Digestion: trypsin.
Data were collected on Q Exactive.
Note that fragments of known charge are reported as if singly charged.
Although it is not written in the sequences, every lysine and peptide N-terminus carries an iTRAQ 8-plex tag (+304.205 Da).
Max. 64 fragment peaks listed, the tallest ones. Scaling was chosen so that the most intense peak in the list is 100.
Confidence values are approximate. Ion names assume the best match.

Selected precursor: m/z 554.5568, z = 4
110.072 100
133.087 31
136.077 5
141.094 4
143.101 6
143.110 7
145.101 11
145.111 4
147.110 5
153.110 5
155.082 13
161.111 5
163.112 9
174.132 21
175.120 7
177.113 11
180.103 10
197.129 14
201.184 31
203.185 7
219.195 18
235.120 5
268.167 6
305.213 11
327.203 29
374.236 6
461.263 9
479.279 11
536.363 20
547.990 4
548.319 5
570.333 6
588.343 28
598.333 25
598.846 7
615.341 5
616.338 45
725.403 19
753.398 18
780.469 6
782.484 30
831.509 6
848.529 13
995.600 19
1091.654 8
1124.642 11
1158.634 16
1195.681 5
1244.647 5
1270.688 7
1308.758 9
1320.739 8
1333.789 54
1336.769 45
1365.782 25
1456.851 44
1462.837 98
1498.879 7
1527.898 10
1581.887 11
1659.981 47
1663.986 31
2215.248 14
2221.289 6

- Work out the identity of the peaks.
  {"y5": 848.53, "y6": 995.60, "y7": 1124.64, "y8": 1195.68, "y9": 1308.76, "y10": 1365.78, "y11": 1462.84, "b2": 479.28, "b3": 616.34, "b4": 753.40, "y5-NH3": 831.51, "y12-H2O": 1581.89, "b2-H2O": 461.26, "a3": 588.34, "a4": 725.40, "precursor": 2215.25, "int. PGI": 268.17, "imm(H)": 110.07, "tag ion": 305.21}

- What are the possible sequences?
  SSHHPGIAEFPSRGK
Estimated probability: 99%
Not ruled out: -

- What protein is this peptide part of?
  Fibrinogen alpha chain (FGA, P02671), residues 561 to 575.

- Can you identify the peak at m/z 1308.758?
  That's y9 at m/z 1308.758, in other words the last 9 residues (IAEFPSRGK), charge 1+.

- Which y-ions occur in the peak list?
  y5, y6, y7, y8, y9, y10 and y11.

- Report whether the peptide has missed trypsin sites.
  Missed cleavages: 1; C-terminal to R13.